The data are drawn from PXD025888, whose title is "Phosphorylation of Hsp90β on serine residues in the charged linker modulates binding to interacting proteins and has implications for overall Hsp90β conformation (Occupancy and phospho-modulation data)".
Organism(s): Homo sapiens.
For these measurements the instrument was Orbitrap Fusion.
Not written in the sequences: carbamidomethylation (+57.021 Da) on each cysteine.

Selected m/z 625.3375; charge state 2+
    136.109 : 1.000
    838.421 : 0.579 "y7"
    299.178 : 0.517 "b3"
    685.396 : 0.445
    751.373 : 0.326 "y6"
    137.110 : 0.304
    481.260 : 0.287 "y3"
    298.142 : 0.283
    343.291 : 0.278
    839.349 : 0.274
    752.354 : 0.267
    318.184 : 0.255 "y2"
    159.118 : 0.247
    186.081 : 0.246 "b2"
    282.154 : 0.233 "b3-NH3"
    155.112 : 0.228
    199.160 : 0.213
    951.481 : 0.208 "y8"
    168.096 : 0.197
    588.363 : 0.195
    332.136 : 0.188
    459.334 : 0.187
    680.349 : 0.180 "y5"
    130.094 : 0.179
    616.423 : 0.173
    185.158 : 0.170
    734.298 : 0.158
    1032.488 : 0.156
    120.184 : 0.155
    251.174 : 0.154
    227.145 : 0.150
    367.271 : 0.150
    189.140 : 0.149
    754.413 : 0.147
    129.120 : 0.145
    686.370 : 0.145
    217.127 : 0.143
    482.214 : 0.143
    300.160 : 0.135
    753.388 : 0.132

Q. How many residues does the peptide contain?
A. Residue count: 11.

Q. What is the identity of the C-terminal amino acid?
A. Residue: lysine (K).

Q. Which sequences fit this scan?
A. QGLISAAQYYK(+8) (prob. 99%)